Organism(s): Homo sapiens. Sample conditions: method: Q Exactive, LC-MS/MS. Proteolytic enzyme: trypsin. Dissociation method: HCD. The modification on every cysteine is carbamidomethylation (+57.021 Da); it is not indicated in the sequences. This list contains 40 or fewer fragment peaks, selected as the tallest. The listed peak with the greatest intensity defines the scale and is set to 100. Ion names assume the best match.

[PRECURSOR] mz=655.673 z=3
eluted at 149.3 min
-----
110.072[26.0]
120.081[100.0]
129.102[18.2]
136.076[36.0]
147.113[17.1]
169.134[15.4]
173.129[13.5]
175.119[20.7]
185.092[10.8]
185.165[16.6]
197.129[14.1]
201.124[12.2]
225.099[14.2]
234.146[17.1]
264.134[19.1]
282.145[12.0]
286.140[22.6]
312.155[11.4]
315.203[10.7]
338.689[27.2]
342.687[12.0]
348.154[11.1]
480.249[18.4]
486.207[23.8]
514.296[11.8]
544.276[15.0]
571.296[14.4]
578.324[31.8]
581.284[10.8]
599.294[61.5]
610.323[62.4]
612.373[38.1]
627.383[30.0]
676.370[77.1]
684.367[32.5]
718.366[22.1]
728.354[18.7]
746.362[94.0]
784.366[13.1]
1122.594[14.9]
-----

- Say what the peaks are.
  {"y1": 147.113, "y2": 234.146, "y4": 480.249, "y6": 676.370, "y6++": 338.689, "y10": 1122.594, "y11++": 610.323, "b2": 225.099, "b5": 486.207, "b6": 599.294, "b7": 746.362, "y1-H2O": 129.102, "y6-CH4SO": 612.373, "y11-CH4SO++": 578.324, "b6-H2O": 581.284, "b7-H2O": 728.354, "a6": 571.296, "a7": 718.366, "int. VP-CO": 169.134, "int. PS": 185.092, "int. VP": 197.129, "int. PPS-H2O": 264.134, "int. PPS": 282.145, "int. PSY": 348.154, "int. PPSYV": 544.276, "H immonium": 110.072, "F immonium": 120.081, "Y immonium": 136.076}

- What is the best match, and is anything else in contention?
  HSGGFIFPPSYVPVVM(ox)SK, 99%

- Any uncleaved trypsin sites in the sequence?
  No site was missed.

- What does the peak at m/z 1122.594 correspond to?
  Peak m/z 1122.594 -> y10: the last 10 residues (PSYVPVVMSK), charge 1+.

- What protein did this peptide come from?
  UDP-glucuronosyltransferase 2B10 (UGT2B10, P36537), residues 182 to 199.